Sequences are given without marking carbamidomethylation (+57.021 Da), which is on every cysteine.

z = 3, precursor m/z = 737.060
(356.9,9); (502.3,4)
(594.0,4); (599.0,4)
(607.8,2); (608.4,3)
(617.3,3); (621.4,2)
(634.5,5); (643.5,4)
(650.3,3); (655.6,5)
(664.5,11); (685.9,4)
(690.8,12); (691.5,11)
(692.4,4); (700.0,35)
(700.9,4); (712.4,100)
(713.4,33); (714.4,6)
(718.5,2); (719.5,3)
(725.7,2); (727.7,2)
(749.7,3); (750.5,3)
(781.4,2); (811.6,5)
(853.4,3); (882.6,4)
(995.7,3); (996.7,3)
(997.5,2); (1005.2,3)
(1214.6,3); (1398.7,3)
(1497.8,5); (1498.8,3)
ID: SLFDDDLAHTVLAVPIAQQR [90%]
Modifications: none
Elemental formula: C98H157N27O31
Monoisotopic mass: 2208.1539 Da
Share of listed intensity explained: 73%
Cleavages seen: 6 of 19
Protein: Arginine deiminase (arcA, P9WQ05)
Position in protein: 245-264
Organism: Mycobacterium tuberculosis
Order taken from the database: S1-L2, F3-V11, P15-I16, A17-R20
What each peak is: 712.4: y6 | 700.0: b13^2 | 713.4: y6+i | 690.8: b13-H2O^2 | 664.5: b12^2 | 356.9: y6^2 | 811.6: y7 | 1497.8: b14 | 502.3: y4 | 882.6: y8 | 1214.6: b11 | 995.7: y9 | 1498.8: b14+i | 1398.7: b13 | 1005.2: y18^2 | 607.8: b11^2

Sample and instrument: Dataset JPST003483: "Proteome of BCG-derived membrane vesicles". The sample was sourced from Mycobacterium tuberculosis variant bovis BCG. The proteomes of membrane vesicles (extracellular vesicles) from Mycobacterium bovis BCG were compared between two culture conditions: static culture in Sauton's medium, used for vaccine production, and planktonic culture in Mueller-Hinton II broth. Two samples came from each condition. Recorded for this sample: strain: BCG; material: membrane vesicles; extract: SDS-PAGE in-gel tryptic digest. Proteolytic enzyme: trypsin. Spectra were acquired on LTQ Orbitrap Velos Pro. Low-resolution MS/MS; allow 0.5 m/z on fragment masses.